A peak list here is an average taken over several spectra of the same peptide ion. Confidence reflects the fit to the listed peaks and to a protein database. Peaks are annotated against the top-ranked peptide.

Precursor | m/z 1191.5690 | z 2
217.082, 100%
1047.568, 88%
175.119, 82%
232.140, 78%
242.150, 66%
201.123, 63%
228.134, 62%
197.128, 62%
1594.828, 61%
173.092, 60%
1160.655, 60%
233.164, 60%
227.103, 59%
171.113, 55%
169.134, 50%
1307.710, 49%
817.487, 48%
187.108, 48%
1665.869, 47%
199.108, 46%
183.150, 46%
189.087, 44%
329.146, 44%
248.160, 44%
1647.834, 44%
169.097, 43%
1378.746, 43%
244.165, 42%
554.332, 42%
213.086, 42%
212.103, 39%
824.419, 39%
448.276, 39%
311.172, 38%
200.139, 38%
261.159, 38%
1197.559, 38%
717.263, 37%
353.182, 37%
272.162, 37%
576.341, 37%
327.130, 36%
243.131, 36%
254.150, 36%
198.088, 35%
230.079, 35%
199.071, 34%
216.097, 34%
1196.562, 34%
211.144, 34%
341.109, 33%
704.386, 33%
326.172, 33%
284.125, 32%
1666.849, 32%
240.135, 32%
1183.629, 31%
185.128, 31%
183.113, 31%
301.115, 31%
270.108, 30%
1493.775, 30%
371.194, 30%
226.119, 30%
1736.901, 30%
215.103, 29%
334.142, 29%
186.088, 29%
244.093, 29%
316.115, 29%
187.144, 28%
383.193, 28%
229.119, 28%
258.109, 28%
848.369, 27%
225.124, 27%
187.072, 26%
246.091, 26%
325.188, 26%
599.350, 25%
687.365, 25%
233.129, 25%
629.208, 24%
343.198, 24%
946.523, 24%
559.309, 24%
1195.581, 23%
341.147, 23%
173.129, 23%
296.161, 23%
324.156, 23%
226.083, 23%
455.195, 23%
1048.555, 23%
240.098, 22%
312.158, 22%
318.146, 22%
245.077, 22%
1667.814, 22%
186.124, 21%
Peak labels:
| m/z | ion |
|---|---|
| 189.087 | a(2) |
| 199.071 | b(2)-H2O |
| 217.082 | b(2) |
| 248.160 | y(2) |
| 270.108 | b(3)-H2O |
| 301.115 | int. DNA |
| 316.115 | int. AED |
| 334.142 | int. DAF |
| 353.182 | int. ELQ-H2O |
| 371.194 | int. ELQ |
| 448.276 | y(4) |
| 559.309 | y(5)-NH3 |
| 576.341 | y(5) |
| 629.208 | b(6)-NH3 |
| 687.365 | y(6)-NH3 |
| 704.386 | y(6) |
| 717.263 | b(7) |
| 817.487 | y(7) |
| 824.419 | y(15)-H2O++ |
| 946.523 | y(8) |
| 1047.568 | y(9) |
| 1048.555 | y(9) M+1 |
| 1160.655 | y(10) |
| 1307.710 | y(11) |
| 1378.746 | y(12) |
| 1493.775 | y(13) |
| 1594.828 | y(14) |
| 1647.834 | y(15)-H2O |
| 1665.869 | y(15) |
| 1666.849 | y(15) M+1 |
| 1736.901 | y(16) |
Call: SEAEDNAATDAFITELQQSLTK
ID confidence: confident, 99%
PTMs: none
Chemical formula: C100H160N26O41
Theoretical neutral mass: 2381.1234 Da
Share of listed intensity explained: 33%
Cleavages seen: 15 of 21

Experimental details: The analysed material came from Escherichia coli. Ions fragmented via HCD.